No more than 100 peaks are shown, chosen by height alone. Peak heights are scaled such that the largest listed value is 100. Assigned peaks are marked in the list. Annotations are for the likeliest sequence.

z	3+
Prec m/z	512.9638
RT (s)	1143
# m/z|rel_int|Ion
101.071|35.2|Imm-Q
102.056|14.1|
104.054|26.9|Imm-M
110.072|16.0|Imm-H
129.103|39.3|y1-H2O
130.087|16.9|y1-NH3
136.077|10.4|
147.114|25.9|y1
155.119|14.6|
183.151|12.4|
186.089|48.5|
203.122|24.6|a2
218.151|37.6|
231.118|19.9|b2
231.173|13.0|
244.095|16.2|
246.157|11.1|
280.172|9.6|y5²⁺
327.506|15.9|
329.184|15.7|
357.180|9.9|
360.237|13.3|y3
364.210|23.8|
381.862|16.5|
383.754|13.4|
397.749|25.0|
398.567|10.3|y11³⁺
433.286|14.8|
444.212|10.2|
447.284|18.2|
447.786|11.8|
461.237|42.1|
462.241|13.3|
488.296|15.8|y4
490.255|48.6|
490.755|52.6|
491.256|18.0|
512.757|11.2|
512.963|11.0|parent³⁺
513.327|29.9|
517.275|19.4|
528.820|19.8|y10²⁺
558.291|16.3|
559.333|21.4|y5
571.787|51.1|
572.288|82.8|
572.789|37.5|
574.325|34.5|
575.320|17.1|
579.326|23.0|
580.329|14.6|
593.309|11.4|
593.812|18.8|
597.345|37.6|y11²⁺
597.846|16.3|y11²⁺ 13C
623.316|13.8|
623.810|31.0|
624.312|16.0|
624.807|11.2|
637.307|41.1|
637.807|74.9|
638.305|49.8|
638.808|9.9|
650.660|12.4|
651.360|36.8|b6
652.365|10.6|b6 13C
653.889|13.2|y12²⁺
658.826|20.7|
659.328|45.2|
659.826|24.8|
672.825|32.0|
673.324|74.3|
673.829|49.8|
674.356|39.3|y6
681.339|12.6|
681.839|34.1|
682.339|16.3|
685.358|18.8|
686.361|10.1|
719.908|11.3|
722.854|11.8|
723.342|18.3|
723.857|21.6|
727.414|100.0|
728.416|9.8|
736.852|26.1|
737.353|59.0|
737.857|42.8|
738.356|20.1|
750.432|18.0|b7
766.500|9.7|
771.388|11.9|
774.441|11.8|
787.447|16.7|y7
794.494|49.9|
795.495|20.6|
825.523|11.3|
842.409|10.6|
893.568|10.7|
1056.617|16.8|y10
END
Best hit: VMIHGLVLDAQGRK
Confidence: 99%
Theoretical neutral mass: 1535.8606 Da
Explained intensity: 21%
Cleavages seen: 10 of 13
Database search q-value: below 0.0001
From protein: Valine--tRNA ligase (valS, A0A8S0XA20)
Location: 520-533
Protein's organism: Acididesulfobacillus acetoxydans
Measured neutral mass: 1535.870 Da
Order not shown by the fragments: V1-M2, G5-L6, G12-R13

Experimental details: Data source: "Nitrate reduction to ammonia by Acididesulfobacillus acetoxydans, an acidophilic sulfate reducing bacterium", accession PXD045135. Sample: Acididesulfobacillus acetoxydans. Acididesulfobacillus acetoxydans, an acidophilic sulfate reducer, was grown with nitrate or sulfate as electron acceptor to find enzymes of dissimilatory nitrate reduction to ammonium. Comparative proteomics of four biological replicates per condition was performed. Cleaved with trypsin. MS2 spectra: HCD, acquired on Orbitrap Exploris 480.